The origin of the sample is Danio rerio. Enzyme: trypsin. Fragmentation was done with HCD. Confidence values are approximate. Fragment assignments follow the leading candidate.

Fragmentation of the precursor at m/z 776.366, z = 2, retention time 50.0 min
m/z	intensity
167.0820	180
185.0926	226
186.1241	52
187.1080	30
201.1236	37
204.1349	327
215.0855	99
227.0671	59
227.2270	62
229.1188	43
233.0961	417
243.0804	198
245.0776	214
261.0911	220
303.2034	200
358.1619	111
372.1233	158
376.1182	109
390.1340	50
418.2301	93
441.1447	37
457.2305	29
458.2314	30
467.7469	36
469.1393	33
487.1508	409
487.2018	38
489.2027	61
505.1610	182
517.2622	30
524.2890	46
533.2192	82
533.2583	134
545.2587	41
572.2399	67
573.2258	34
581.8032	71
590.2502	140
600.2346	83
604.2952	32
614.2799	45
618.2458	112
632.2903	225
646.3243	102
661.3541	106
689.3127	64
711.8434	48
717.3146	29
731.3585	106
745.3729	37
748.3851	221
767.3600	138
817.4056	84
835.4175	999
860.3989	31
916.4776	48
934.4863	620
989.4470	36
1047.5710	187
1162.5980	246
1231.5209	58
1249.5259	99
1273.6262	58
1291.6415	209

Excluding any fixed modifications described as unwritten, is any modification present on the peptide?
No, none to report.

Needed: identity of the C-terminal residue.
The residue is lysine (K).

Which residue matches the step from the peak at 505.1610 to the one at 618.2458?
Spacing 113.0848 -> leucine or isoleucine (L/I), residue mass 113.0841.

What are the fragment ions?
204.1349 = y2, 303.2034 = y3, 418.2301 = y4, 533.2583 = y5, 661.3541 = y6, 748.3851 = y7, 835.4175 = y8, 934.4863 = y9, 467.7469 = y9 2+, 1047.5710 = y10, 524.2890 = y10 2+, 1162.5980 = y11, 581.8032 = y11 2+, 1291.6415 = y12, 646.3243 = y12 2+, 711.8434 = y13 2+, 261.0911 = b2, 390.1340 = b3, 505.1610 = b4, 618.2458 = b5, 717.3146 = b6, 1249.5259 = b11, 186.1241 = y2-H2O, 187.1080 = y2-NH3, 731.3585 = y7-NH3, 817.4056 = y8-H2O, 916.4776 = y9-H2O, 1273.6262 = y12-H2O, 243.0804 = b2-H2O, 372.1233 = b3-H2O, 487.1508 = b4-H2O, 600.2346 = b5-H2O, 1231.5209 = b11-H2O, 233.0961 = a2, 590.2502 = a5, 767.3600 = precursor-H2O 2+, 201.1236 = int(DL-CO), 227.0671 = int(ED-H2O), 229.1188 = int(DL), 245.0776 = int(ED), 358.1619 = int(EDL), 376.1182 = int(MED), 457.2305 = int(EDLV), 489.2027 = int(MEDL)

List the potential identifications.
EMEDLVSSKDDVGK (confident, 99%)

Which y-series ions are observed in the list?
y2, y3, y4, y5, y6, y7, y8, y9, y10, y11, y12 and y13.

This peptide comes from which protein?
Myosin-11a isoform X1 (myh11a, A0A8M9QFE6), residues 1519 to 1532; it is shared, with other genes numbering 1.